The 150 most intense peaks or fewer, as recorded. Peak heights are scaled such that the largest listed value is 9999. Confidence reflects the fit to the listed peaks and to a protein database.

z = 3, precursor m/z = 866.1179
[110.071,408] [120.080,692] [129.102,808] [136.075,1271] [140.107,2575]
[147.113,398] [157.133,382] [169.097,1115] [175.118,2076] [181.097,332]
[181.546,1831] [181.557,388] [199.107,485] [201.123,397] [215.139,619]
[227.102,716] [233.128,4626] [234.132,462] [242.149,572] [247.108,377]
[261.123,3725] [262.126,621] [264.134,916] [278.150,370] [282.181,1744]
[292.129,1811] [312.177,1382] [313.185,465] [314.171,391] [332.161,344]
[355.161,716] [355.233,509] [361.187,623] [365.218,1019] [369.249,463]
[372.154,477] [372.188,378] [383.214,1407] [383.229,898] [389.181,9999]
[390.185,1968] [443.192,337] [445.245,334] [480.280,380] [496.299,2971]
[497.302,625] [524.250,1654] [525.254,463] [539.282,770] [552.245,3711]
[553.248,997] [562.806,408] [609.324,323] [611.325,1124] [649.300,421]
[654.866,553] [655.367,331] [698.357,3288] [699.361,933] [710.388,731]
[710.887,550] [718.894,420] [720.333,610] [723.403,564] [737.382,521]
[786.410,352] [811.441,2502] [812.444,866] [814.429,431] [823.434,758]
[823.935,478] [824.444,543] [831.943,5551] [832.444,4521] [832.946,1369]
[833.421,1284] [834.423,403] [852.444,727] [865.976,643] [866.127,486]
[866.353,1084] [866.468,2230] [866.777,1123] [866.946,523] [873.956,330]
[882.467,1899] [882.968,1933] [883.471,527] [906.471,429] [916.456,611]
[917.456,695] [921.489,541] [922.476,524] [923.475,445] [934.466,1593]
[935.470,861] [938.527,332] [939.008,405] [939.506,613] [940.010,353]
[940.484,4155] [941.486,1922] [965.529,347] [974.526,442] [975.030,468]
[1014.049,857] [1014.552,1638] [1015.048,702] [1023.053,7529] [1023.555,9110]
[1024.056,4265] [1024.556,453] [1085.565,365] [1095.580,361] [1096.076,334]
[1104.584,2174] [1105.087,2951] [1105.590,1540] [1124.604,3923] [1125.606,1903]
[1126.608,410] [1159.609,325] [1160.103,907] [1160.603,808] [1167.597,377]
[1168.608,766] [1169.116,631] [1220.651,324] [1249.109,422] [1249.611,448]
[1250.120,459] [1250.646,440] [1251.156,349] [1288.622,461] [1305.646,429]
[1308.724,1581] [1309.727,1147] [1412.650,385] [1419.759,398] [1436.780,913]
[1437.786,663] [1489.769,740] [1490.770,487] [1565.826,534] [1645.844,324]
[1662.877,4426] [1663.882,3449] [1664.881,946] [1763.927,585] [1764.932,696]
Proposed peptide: PYQYPALTPEQK(prop)K(prop)ELSDIAHR (90%)
Modifications: propionylation on K12 and propionylation on K13; Chemical formula: C118H182N30O36; Share of listed intensity explained: 86%; Backbone bonds with an ion: 19 of 20; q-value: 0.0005; Order not fixed by the main ion series: P1-Y2
Assigned peaks: 110.071 imm(H), 136.075 imm(Y), 169.097 internal PA, 175.118 y1, 181.097 internal TP-18, 199.107 internal TP, 201.123 internal LS, 215.139 internal LT, 227.102 internal PE, 233.128 a2, 234.132 a2 13C, 261.123 b2, 262.126 b2 13C, 264.134 internal YQ-28, 282.181 internal PAL, 292.129 internal YQ, 312.177 y2, 313.185 internal QK(prop), 314.171 internal K(prop)E, 332.161 internal YPA, 355.161 internal PEQ, 361.187 a3, 369.249 internal K(prop)K(prop), 372.154 b3-17, 383.214 y3, 383.229 internal PALT, 389.181 b3, 390.185 b3 13C, 445.245 internal YPAL, 480.280 internal PALTP, 496.299 y4, 497.302 y4 13C, 524.250 a4, 525.254 a4 13C, 539.282 internal PEQK(prop), 552.245 b4, 553.248 b4 13C, 562.806 y9^2+, 609.324 internal PALTPE, 611.325 y5, 649.300 b5, 654.866 y10^2+, 655.367 y10^2+ 13C, 698.357 y6, 699.361 y6 13C, 710.388 y11-17^2+, 710.887 y11-17^2+ 13C, 718.894 y11^2+, 720.333 b6, 723.403 internal PEQK(prop)K(prop), 811.441 y7, 812.444 y7 13C, 823.434 y13-17^2+, 823.935 y13-17^2+ 13C, 831.943 y13^2+, 832.444 y13^2+ 13C, 832.946 y13^2+ 13C2, 833.421 b7, 834.423 b7 13C, 852.444 internal PEQK(prop)K(prop)E, 873.956 y14-17^2+, 882.467 y14^2+, 882.968 y14^2+ 13C, 883.471 y14^2+ 13C2, 906.471 a8, 916.456 b8-18, 917.456 b8-18 13C, 922.476 y8-18, 923.475 y8-18 13C, 934.466 b8, 935.470 b8 13C, 939.008 y15^2+, 939.506 y15^2+ 13C, 940.010 y15^2+ 13C2, 940.484 y8, 941.486 y8 13C, 965.529 y16-18^2+, 974.526 y16^2+, 975.030 y16^2+ 13C, 1014.049 y17-18^2+, 1014.552 y17-18^2+ 13C, 1015.048 y17-18^2+ 13C2, 1023.053 y17^2+, 1023.555 y17^2+ 13C, 1024.056 y17^2+ 13C2, 1024.556 y17^2+ 13C3, 1095.580 y18-18^2+, 1096.076 y18-18^2+ 13C, 1104.584 y18^2+, 1105.087 y18^2+ 13C, 1105.590 y18^2+ 13C2, 1124.604 y9, 1125.606 y9 13C, 1126.608 y9 13C2, 1159.609 y19-18^2+, 1160.103 y19-17^2+, 1160.603 y19-17^2+ 13C, 1168.608 y19^2+, 1169.116 y19^2+ 13C, 1288.622 b11, 1308.724 y10, 1309.727 y10 13C, 1419.759 y11-17, 1436.780 y11, 1437.786 y11 13C, 1565.826 y12, 1645.844 y13-17, 1662.877 y13, 1663.882 y13 13C, 1664.881 y13 13C2, 1763.927 y14, 1764.932 y14 13C

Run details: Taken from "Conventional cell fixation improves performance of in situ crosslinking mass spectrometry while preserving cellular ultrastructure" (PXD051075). The study covers Escherichia coli and Homo sapiens. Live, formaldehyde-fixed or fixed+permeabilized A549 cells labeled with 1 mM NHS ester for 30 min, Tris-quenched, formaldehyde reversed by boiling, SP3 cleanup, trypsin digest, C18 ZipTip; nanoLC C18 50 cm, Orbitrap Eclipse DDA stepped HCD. Recorded for this sample: strain: A549; material: cells; treatment: 4% formaldehyde fixation; dose: 1 mM labeling reagent; time: 30 min labeling; medium: Ham's F-12K with 10% FBS. Proteolysis: trypsin. Spectra from Orbitrap Eclipse, fragmentation method HCD.